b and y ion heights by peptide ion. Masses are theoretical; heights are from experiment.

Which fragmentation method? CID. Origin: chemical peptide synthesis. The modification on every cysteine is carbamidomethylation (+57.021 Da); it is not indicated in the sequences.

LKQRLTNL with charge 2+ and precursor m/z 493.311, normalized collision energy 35
242.186: 1477 (b2)
246.145: 1023 (y2)
347.193: 568 (y3)
370.245: 795 (b3)
427.764: 7500 (b7++)
436.769: 10000 (y7++)
460.277: 341 (y4)
526.346: 795 (b4)
616.378: 1364 (y5)
639.430: 1250 (b5)
740.478: 1704 (b6)
744.436: 9204 (y6)
854.521: 341 (b7)
872.531: 227 (y7)

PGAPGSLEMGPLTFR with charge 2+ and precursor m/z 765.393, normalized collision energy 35
226.119: 200 (b3)
322.187: 300 (y2)
323.171: 100 (b4)
380.193: 100 (b5)
423.235: 400 (y3)
467.225: 200 (b6)
580.309: 300 (b7)
633.372: 900 (y5)
652.837: 10000 (y12++)
688.356: 1500 (y13++)
690.393: 2500 (y6)
709.352: 400 (b8)
821.434: 2000 (y7)
840.392: 700 (b9)
897.413: 200 (b10)
950.476: 2000 (y8)
1063.560: 1000 (y9)
1107.550: 200 (b12)
1150.593: 500 (y10)
1207.614: 700 (y11)
1208.598: 300 (b13)
1304.667: 2000 (y12)
1355.666: 100 (b14)
1432.725: 100 (y14)

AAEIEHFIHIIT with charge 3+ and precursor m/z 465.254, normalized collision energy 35
143.081: 800 (b2)
233.150: 500 (y2)
272.124: 400 (b3)
326.158: 200 (b6++)
346.234: 300 (y3)
372.226: 300 (y6++)
385.208: 400 (b4)
399.693: 400 (b7++)
440.756: 700 (y7++)
456.235: 2900 (b8++)
483.293: 700 (y4)
505.277: 700 (y8++)
524.764: 1400 (b9++)
561.819: 1801 (y9++)
581.306: 3101 (b10++)
596.377: 400 (y5)
626.340: 10000 (y10++)
637.848: 6299 (b11++)
661.859: 3000 (y11++)
743.445: 200 (y6)

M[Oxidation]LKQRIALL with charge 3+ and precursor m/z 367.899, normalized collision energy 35
132.102: 1899 (y1)
245.186: 500 (y2)
261.127: 200 (b2)
337.194: 300 (b5++)
393.736: 200 (b6++)
421.285: 100 (y7++)
429.307: 2800 (y4)
477.827: 300 (y8++)
485.797: 10000 (b8++)

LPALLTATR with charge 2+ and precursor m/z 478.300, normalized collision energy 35
175.119: 200 (y1)
211.144: 700 (b2)
276.167: 300 (y2)
282.181: 1400 (b3)
347.204: 1100 (y3)
373.232: 100 (y7++)
395.265: 1801 (b4)
421.758: 10000 (y8++)
448.251: 3101 (y4)
508.349: 900 (b5)
561.336: 3899 (y5)
609.397: 300 (b6)
674.420: 1801 (y6)
680.434: 200 (b7)
745.457: 3201 (y7)
842.509: 700 (y8)

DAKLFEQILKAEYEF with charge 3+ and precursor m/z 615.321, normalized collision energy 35
295.129: 253 (y2)
416.714: 380 (b7++)
450.229: 253 (y7++)
458.192: 506 (y3)
473.256: 506 (b8++)
506.771: 127 (y8++)
529.798: 127 (b9++)
570.800: 253 (y9++)
575.319: 127 (b5)
587.235: 633 (y4)
629.364: 253 (b11++)
658.272: 253 (y5)
693.885: 1393 (b12++)
704.361: 127 (b6)
775.417: 2913 (b13++)
786.367: 506 (y6)
832.420: 633 (b7)
839.938: 10000 (b14++)
899.451: 506 (y7)
945.504: 380 (b8)
1058.588: 633 (b9)